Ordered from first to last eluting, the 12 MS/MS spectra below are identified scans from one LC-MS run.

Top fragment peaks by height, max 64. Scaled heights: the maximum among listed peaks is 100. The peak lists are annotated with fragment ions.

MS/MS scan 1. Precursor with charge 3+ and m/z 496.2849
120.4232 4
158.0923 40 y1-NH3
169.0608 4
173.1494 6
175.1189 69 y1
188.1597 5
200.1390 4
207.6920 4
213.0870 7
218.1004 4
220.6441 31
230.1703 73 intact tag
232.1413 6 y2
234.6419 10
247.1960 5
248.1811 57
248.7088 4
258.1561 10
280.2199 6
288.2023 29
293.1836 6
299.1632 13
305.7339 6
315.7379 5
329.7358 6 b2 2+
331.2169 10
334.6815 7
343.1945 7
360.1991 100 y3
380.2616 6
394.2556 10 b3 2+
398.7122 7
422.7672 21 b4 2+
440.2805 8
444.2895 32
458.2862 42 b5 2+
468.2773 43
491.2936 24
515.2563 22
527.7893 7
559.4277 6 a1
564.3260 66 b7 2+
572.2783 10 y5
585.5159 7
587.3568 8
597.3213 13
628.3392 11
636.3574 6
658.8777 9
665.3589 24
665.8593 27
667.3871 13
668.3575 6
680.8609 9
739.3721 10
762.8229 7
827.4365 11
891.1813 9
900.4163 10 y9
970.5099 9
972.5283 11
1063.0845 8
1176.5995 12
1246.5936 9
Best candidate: (tmt)-K(tmt)AEGAPN(deam)QGR
Confidence: secure
Not ruled out: n/a
Precursor mass error: +1.6 ppm | Protein match: Ribosome-binding protein 1 (RRBP1, Q9P2E9) | Position in protein: 211-220 | Stretches of unproven order: P6-N7

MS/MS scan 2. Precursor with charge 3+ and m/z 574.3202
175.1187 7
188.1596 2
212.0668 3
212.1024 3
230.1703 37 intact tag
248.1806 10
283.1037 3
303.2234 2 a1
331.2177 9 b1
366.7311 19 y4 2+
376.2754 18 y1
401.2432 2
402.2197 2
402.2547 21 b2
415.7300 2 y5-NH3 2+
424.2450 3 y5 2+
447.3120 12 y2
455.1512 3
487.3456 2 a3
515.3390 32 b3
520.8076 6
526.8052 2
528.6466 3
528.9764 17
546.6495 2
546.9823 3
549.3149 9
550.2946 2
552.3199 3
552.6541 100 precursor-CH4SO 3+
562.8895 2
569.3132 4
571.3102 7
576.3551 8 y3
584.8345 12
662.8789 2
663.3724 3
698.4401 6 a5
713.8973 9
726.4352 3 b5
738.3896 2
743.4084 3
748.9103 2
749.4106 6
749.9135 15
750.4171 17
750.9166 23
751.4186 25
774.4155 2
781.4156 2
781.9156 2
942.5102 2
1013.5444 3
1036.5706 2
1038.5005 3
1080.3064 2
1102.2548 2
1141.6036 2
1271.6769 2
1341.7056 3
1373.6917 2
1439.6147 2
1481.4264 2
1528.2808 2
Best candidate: (tmt)-TALPNM(ox)DREAK(tmt) picked at isotope +1
Confidence: secure
Not ruled out: n/a
Stretches of unproven order: P4-N5

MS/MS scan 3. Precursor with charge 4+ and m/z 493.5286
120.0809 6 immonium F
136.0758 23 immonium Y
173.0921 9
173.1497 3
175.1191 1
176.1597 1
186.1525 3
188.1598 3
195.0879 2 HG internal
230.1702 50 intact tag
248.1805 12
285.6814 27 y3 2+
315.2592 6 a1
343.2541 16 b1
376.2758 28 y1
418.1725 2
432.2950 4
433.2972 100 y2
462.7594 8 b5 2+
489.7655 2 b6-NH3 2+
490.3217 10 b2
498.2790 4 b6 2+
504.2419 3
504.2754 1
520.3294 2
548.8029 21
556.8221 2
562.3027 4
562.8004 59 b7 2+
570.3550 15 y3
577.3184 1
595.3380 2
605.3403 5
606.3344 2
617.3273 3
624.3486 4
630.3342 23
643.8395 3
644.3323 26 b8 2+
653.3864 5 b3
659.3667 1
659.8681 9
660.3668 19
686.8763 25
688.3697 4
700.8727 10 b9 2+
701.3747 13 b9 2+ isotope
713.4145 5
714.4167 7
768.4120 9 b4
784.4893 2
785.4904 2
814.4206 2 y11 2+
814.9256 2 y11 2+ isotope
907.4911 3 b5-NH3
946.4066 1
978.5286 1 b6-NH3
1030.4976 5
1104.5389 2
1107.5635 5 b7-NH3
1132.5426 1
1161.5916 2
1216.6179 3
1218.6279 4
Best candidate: (tmt)-IFYDRAEYLHGK(tmt) picked at isotope +1
Confidence: secure
Not ruled out: n/a
Protein match: Helicase MOV-10 (MOV10, Q9HCE1) | Position in protein: 110-121 | Stretches of unproven order: none

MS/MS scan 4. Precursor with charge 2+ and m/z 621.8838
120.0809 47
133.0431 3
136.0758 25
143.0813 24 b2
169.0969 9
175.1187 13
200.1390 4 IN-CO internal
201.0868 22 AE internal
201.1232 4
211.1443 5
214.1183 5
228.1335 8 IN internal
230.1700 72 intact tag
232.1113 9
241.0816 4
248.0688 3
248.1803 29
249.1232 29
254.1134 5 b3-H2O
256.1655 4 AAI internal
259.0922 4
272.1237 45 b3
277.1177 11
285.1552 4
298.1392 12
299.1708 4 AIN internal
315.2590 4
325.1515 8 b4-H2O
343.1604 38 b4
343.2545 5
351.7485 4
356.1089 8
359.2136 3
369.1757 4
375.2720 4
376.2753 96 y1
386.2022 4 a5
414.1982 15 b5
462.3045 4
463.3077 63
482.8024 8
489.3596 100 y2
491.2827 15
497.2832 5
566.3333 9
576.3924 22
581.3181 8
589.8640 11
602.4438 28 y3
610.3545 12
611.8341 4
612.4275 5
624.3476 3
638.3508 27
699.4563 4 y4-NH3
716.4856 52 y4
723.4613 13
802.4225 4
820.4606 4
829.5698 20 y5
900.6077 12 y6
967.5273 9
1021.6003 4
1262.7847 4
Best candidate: AAEAAINILK(tmt)
Confidence: secure
Not ruled out: n/a
Precursor mass error: -1.3 ppm | Protein match: Interferon-inducible double-stranded RNA-dependent protein kinase activator A (PRKRA, O75569) | Position in protein: 91-100 | Stretches of unproven order: none

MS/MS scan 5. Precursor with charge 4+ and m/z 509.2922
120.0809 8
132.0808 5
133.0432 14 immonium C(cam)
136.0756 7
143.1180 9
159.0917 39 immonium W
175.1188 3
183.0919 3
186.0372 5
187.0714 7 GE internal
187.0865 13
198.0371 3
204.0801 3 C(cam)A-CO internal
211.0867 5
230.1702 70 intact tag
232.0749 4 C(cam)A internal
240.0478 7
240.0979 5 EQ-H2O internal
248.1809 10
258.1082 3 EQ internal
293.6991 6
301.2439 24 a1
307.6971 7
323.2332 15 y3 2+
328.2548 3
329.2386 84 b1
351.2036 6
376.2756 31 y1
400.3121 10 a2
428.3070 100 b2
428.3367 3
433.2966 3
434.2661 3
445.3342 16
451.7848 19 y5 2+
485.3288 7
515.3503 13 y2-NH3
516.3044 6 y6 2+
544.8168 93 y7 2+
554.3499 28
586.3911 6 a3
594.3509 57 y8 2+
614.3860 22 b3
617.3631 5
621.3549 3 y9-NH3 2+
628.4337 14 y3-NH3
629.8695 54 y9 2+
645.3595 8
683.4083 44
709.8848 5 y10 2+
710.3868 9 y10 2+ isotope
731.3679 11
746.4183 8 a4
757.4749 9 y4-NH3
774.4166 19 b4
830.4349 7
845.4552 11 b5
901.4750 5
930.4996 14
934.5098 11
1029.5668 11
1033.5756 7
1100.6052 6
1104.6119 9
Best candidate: (tmt)-VVWC(cam)AVGEQELRK(tmt) picked at isotope +2
Confidence: secure
Not ruled out: n/a
Protein match: Lactotransferrin (LTF, P02788) | Position in protein: 364-376 | Stretches of unproven order: Q9-E10, L11-R12

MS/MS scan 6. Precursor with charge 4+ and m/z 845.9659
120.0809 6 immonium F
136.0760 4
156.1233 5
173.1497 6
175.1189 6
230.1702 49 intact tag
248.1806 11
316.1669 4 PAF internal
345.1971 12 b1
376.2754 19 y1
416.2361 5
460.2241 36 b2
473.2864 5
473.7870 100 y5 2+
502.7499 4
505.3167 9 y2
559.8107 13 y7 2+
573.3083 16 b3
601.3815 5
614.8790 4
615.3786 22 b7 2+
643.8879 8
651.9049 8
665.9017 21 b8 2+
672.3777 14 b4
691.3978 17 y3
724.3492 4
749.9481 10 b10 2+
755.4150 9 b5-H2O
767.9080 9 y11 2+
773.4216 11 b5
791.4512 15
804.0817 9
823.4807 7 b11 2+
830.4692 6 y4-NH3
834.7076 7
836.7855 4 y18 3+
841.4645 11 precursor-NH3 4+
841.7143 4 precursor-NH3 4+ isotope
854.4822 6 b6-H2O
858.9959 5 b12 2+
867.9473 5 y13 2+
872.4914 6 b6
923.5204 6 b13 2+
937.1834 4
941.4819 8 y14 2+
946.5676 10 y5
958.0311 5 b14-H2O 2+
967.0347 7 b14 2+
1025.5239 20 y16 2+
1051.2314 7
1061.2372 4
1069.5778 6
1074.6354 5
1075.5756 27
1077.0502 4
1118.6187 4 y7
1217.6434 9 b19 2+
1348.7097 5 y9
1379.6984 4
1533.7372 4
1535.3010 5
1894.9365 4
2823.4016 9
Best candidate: (tmt)-DDLVTVK(tmt)TPAFAESVTEGDVRWEK(tmt) picked at isotope +1
Confidence: secure
Not ruled out: n/a
Protein match: Dihydrolipoyllysine-residue succinyltransferase component of 2-oxoglutarate dehydrogenase complex, mitochondrial (DLST, P36957) | Position in protein: 68-91 | Stretches of unproven order: P9-A10, T16-E17, G18-D19, V20-R21

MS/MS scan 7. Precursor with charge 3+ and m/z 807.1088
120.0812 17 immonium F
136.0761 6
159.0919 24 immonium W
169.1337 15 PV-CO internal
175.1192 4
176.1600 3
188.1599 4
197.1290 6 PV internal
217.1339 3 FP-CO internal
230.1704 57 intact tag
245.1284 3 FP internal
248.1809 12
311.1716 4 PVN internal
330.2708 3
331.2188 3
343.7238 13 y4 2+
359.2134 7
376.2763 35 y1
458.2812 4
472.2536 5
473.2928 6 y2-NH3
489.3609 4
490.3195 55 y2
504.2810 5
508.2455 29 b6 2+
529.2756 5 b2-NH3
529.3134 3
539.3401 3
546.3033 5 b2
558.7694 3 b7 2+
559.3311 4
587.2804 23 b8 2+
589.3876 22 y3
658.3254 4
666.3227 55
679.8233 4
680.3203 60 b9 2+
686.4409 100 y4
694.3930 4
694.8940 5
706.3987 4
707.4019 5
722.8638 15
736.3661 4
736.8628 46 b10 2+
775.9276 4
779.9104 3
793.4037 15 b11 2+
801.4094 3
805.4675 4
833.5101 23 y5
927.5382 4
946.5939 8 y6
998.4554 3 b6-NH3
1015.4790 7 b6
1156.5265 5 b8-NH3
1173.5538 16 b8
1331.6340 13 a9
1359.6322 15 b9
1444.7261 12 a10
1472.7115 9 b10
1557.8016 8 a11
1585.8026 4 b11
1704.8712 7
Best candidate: (tmt)-C(cam)RPQEDTGWLLFPVNK(tmt) picked at isotope +1
Confidence: secure
Not ruled out: n/a
Protein match: Epiplakin (EPPK1, P58107) | Position in protein: 2072-2087 | Stretches of unproven order: C1-R2, P3-D6

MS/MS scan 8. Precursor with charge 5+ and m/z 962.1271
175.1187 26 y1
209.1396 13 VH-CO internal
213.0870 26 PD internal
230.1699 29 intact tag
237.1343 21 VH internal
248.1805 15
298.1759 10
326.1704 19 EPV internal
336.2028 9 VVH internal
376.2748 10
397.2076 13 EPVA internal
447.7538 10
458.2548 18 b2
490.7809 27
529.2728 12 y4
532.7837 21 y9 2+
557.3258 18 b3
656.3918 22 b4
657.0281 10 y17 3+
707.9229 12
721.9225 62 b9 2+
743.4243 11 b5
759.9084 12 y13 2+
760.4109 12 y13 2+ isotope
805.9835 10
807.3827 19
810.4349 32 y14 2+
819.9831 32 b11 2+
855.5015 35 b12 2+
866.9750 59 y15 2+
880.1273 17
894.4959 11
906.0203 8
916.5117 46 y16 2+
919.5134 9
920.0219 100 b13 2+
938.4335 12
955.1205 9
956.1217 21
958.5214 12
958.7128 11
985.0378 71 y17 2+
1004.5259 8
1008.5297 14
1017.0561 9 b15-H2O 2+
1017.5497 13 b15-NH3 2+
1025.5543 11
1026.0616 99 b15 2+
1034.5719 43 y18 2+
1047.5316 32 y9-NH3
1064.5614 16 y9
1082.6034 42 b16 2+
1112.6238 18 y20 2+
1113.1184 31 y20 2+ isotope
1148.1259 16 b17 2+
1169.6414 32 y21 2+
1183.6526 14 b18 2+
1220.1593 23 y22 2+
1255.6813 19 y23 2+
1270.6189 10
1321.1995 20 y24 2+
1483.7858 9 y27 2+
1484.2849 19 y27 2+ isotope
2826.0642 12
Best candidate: (tmt)-NNVVSVNK(tmt)EPVAEPDIMATNGVVHVITNVLQPPANRPQER picked at isotope +2
Confidence: secure
Not ruled out: n/a
Protein match: Transforming growth factor-beta-induced protein ig-h3 (TGFBI, Q15582) | Position in protein: 603-642 | Stretches of unproven order: N1-N2, V6-E9, P10-V11, P14-D15, G21-V22, N28-Q31, P32-R36, P37-E39

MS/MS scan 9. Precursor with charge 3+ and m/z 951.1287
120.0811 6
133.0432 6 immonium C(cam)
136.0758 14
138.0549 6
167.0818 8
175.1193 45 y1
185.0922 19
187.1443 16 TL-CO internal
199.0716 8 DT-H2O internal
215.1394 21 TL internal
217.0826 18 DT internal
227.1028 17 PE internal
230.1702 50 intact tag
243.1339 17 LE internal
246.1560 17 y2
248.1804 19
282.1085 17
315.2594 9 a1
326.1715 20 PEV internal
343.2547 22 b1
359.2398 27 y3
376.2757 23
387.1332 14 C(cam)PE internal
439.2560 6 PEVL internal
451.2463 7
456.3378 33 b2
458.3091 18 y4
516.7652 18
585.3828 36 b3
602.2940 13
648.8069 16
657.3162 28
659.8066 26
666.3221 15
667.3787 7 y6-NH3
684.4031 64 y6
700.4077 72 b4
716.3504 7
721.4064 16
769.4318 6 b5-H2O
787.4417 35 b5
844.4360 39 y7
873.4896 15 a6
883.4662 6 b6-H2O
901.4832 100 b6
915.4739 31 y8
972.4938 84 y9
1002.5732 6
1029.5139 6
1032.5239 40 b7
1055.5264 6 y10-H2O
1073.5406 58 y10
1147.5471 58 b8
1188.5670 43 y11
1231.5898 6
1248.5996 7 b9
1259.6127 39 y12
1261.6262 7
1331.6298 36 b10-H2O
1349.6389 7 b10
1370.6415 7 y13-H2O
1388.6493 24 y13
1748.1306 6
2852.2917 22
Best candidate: (tmt)-LLEDSNMDTTLEADTGAC(cam)PEVLAR picked at isotope +1
Confidence: secure
Not ruled out: n/a
Protein match: RasGAP-activating-like protein 1 (RASAL1, O95294) | Position in protein: 744-767 | Stretches of unproven order: P19-E20

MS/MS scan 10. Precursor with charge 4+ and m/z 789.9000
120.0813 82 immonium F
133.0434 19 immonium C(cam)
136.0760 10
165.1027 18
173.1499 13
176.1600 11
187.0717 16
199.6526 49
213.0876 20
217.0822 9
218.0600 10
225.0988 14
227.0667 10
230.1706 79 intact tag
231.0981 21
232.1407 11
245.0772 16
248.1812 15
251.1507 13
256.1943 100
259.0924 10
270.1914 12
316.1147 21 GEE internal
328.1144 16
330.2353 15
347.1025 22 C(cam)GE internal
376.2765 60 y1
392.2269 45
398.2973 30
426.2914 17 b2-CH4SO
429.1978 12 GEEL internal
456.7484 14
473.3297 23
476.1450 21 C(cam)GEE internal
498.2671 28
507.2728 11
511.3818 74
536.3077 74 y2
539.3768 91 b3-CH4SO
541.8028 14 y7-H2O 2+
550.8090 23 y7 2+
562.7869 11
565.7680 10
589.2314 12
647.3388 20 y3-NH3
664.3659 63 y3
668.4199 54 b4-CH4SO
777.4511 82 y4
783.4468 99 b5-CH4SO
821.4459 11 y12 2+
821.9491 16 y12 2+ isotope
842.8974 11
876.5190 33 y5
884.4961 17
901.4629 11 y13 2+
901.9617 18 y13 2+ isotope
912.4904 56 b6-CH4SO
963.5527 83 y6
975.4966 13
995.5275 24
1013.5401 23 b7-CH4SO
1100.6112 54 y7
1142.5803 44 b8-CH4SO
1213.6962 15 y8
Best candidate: (tmt)-M(ox)IIEDETEFC(cam)GEELLHSVLQC(cam)K(tmt) picked at isotope +2
Confidence: probable
Not ruled out: n/a
Protein match: Cap-specific mRNA (nucleoside-2'-O-)-methyltransferase 1 (CMTR1, Q8N1G2) | Position in protein: 182-203 | Stretches of unproven order: M1-F9, G11-L14

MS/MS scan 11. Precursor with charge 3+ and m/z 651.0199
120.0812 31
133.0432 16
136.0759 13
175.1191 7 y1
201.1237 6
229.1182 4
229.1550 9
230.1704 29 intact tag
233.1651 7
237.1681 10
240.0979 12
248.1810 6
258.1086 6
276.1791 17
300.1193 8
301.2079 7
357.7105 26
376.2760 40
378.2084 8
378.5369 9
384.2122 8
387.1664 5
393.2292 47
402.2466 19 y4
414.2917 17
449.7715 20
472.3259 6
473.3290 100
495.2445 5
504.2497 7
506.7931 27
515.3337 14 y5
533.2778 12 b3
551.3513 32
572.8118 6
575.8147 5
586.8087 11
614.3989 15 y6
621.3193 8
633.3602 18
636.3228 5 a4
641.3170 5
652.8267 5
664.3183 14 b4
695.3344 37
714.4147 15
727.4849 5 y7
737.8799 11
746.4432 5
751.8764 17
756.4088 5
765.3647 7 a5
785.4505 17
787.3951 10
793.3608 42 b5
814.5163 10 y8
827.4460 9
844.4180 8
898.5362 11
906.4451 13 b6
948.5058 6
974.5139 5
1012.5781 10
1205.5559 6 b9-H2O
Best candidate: (tmt)-SESMEITESLVLGLGR picked at isotope +1
Confidence: secure
Not ruled out: n/a
Protein match: Protein furry homolog-like (FRYL, O94915) | Position in protein: 927-942 | Stretches of unproven order: S1-S3, T7-E8, G13-G15

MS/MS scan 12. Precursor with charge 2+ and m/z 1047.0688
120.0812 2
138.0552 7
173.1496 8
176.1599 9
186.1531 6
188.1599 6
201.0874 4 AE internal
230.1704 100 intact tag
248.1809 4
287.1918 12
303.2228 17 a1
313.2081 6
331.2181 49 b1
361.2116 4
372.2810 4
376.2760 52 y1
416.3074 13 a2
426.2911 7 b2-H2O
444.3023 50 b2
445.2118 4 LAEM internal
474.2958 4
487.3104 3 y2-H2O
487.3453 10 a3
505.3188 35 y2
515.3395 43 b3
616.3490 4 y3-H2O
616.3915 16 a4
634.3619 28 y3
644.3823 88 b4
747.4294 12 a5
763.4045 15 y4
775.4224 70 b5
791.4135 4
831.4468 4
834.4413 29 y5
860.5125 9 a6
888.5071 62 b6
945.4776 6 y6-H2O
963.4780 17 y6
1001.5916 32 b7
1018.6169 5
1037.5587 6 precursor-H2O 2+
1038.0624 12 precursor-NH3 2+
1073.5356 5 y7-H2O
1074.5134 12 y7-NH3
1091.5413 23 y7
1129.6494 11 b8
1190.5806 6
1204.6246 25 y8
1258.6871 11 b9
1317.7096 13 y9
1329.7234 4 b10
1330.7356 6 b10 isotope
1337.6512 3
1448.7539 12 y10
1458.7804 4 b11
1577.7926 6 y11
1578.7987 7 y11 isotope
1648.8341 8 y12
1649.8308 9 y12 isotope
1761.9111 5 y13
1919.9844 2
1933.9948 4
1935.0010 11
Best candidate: (tmt)-TLAEMLLQEAEEEK(tmt) picked at isotope +1
Confidence: secure
Not ruled out: n/a
Protein match: Olfactomedin-like protein 1 (OLFML1, Q6UWY5) | Position in protein: 118-131 | Stretches of unproven order: none

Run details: The sample derives from Homo sapiens. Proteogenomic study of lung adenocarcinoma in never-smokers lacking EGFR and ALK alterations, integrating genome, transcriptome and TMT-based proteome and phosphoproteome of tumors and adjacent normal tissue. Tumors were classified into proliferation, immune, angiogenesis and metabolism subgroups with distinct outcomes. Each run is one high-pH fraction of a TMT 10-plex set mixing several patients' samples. The sample: material: lung tissue; clinical group: never-smoker lung adenocarcinoma without EGFR or ALK alteration; extract: tryptic peptides, high-pH reversed-phase fraction, global proteome; fraction: 14. Proteins were proteolysed with trypsin. Acquisition: HCD on Q Exactive.